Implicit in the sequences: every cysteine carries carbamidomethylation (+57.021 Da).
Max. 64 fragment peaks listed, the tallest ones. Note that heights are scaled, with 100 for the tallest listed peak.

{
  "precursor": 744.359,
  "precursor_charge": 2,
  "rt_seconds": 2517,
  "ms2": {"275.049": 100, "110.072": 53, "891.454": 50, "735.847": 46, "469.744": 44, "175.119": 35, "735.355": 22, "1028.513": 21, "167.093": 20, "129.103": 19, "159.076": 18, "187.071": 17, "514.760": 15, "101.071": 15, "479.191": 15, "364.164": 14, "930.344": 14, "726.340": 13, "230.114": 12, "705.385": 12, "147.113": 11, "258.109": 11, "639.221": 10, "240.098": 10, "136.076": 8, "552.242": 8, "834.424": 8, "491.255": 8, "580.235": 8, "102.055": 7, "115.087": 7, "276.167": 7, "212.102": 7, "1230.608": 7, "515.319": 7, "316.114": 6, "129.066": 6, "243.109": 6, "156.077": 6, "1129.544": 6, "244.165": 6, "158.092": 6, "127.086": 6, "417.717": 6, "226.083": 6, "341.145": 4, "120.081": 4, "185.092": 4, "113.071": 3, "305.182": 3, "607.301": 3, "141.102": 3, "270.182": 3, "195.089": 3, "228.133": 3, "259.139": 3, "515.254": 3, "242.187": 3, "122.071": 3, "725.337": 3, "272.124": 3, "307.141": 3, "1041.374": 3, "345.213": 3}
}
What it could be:
1. QETTHGQ(+0.98)TINTTR [99%]
Modified residues: deamidation on Q7; Elemental formula: C59H98N20O25; Intensity explained: 54%; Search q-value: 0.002; Protein: Filaggrin-2 (FLG2, Q5D862); Protein positions: 1236-1248; Organism: Homo sapiens; Neutral mass: 1486.703 Da; Order taken from the database: Q1-E2, T8-I9, N10-T11
Fragment annotation:
m/z 101.071: a_1
m/z 102.055: immonium E
m/z 110.072: immonium H
m/z 158.092: y_1-NH3
m/z 159.076: int GQ(+0.98)-CO
m/z 167.093: int HG-CO
m/z 175.119: y_1
m/z 187.071: int GQ(+0.98)
m/z 195.089: int HG
m/z 228.133: int IN
m/z 230.114: a_2
m/z 240.098: b_2-H2O
m/z 258.109: b_2
m/z 259.139: y_2-NH3
m/z 276.167: y_2
m/z 341.145: b_3-H2O
m/z 417.717: y_7++
m/z 491.255: y_4
m/z 514.760: y_9++
m/z 580.235: b_5-NH3
m/z 607.301: y_11-NH3++
m/z 705.385: y_6
m/z 735.355: precursor-H2O++
m/z 735.847: precursor-NH3++
m/z 834.424: y_7
m/z 891.454: y_8
m/z 1028.513: y_9
m/z 1230.608: y_11

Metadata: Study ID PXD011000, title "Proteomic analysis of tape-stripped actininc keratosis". The sample originates from Homo sapiens. Sample conditions: material: skin stratum corneum (tape strip); clinical group: actinic keratosis lesion. Proteins were digested with trypsin. Instrument: Q Exactive (fragmentation by HCD).